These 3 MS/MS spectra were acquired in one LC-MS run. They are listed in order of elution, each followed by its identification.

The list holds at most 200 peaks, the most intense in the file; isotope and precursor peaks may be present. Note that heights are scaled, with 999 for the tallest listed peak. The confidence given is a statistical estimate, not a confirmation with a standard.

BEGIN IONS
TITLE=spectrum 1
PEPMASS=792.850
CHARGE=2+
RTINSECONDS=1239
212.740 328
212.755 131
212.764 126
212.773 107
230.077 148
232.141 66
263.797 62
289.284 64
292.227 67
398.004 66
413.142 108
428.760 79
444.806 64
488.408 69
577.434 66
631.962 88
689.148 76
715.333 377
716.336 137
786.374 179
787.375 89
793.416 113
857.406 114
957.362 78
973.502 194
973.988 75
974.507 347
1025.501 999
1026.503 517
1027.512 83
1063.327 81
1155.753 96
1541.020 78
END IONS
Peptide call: NDNSEPAAAPQEEGR [0.90]
Elemental formula: C62H97N21O28 | Calculated mass: 1583.6812 Da | Matched intensity: 53%
Peaks accounted for: b_2 at 230.077 | y_2 at 232.141 | b_4-H2O at 413.142 | y_6 at 715.333 | y_6 13C at 716.336 | y_7 at 786.374 | y_7 13C at 787.375 | y_8 at 857.406 | y_10 at 1025.501 | y_10 13C at 1026.503 | y_10 13C2 at 1027.512

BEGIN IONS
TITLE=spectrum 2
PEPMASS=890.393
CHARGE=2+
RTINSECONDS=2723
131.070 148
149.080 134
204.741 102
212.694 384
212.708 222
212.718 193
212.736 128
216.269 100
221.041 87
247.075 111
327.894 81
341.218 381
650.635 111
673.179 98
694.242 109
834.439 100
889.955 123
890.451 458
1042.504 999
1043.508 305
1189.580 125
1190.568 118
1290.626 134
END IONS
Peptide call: MDAGDTFPATEESSPPK [0.90]
Elemental formula: C75H114N18O30S | Calculated mass: 1778.7669 Da | Matched intensity: 43%
Peaks accounted for: b_2 at 247.075 | y_3 at 341.218 | y_10 at 1042.504 | y_10 13C at 1043.508 | y_11 at 1189.580 | y_12 at 1290.626

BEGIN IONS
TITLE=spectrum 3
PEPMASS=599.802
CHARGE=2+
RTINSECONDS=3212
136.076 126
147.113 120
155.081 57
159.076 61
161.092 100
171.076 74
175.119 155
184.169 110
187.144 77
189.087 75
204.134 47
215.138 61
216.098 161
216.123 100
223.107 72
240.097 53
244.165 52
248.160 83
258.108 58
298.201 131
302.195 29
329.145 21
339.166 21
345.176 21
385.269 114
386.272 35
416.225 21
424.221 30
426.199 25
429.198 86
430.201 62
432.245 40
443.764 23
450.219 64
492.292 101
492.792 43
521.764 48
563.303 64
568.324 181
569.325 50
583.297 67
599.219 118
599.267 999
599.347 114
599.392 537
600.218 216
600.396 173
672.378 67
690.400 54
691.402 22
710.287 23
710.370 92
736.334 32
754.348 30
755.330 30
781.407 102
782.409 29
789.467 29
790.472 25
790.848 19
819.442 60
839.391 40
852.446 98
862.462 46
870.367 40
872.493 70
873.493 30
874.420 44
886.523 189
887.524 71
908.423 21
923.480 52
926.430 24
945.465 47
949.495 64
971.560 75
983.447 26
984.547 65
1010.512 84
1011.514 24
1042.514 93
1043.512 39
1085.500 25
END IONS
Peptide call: TSSAAAFLSDTK [0.99]
Elemental formula: C51H83N13O20 | Calculated mass: 1197.5877 Da | Matched intensity: 17%
Peaks accounted for: y_1 at 147.113 | a_2 at 161.092 | b_2-H2O at 171.076 | b_2 at 189.087 | y_2 at 248.160 | b_3-H2O at 258.108 | b_4-H2O at 329.145 | y_3-H2O at 345.176 | y_4 at 450.219 | y_5 at 563.303 | y_6 at 710.370 | y_7 at 781.407 | y_7 13C at 782.409 | y_8 at 852.446 | y_9 at 923.480 | y_10 at 1010.512 | y_10 13C at 1011.514

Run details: Species sampled: Mus musculus. The study asks which proteins interact with the ubiquitin ligase Uhrf2 in hepatocytes, since Uhrf2 regulates liver regeneration. AML12 cells with doxycycline-inducible Uhrf2-BioID were biotin-labelled, some also treated with the proteasome inhibitor MG-132, and biotinylated proteins were pulled down with streptavidin for mass spectrometry. Sample details: strain: AML12; material: hepatocyte cell line cells; genotype: doxycycline-inducible Uhrf2-BioID; treatment: doxycycline + MG-132; dose: doxycycline 10 ug/ml, MG-132 5 uM; medium: DMEM, 10% FBS, 1% penicillin/streptomycin, 50 uM biotin; extract: streptavidin pull-down of biotinylated proteins. Enzyme: trypsin. The peptides were measured on Q Exactive HF.